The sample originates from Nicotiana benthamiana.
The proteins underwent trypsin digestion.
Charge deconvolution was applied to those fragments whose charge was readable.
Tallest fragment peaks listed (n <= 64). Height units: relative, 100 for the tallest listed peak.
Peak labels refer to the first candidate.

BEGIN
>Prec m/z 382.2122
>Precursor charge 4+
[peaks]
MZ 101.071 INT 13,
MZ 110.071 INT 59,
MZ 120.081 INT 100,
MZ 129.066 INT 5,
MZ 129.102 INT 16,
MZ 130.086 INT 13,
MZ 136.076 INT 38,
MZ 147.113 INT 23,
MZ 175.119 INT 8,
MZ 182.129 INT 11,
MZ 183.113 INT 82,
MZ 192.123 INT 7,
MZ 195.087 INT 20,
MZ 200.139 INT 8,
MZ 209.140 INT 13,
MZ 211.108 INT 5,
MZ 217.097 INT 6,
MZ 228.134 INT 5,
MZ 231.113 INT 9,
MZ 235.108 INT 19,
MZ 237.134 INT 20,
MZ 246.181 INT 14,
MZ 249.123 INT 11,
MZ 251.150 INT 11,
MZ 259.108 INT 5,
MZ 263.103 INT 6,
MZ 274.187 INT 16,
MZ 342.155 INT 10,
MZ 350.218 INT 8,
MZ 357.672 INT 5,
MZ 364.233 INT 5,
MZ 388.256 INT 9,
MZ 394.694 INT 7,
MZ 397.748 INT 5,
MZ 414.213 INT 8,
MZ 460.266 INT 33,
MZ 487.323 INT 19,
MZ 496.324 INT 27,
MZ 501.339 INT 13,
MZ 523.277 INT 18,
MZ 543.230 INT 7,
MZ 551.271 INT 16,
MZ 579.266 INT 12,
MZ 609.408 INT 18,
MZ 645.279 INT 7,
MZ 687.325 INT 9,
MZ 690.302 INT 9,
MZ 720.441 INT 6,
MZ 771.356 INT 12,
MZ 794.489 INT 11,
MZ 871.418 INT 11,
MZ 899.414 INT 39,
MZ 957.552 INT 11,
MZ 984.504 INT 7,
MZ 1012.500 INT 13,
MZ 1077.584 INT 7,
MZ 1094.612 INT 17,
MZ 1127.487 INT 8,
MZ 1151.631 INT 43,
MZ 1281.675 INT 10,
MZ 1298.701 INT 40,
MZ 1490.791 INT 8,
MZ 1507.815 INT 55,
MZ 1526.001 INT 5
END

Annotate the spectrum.
y1 +K at 147.113 | y2 +V at 246.181 | y3^2+ +H at 192.123 | y4 +L at 496.324 | y5 +L at 609.408 | y7 +GQ at 794.489 | y7^2+ at 397.748 | y8 +Y at 957.552 | y9 +H at 1094.612 | y10 +G at 1151.631 | y11 +F at 1298.701 | b2 +QV at 228.134 | y1-H2O at 129.102 | y1-NH3 at 130.086 | y6-NH3 at 720.441 | y9-NH3 at 1077.584 | y11-NH3 at 1281.675 | b2-NH3 at 211.108 | b4-H2O at 414.213 | b5-H2O at 551.271 | b6-H2O^2+ at 357.672 | b7-H2O at 771.356 | b8-H2O at 899.414 | b9-H2O at 1012.500 | a1 at 101.071 | a2 at 200.139 | int(GH) at 195.087 | int(HV-CO) at 209.140 | int(HV) at 237.134 | int(LH) at 251.150 | int(FGH) at 342.155 | int(LHV) at 350.218 | int(LLH) at 364.233 | immonium H at 110.071 | immonium F at 120.081 | immonium Y at 136.076

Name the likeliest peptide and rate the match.
QVFGHYGQLLHVK
Confidence in the match: 99%

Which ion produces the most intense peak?
The peak at m/z 120.081 is assigned to immonium F, which represents the immonium ion of phenylalanine.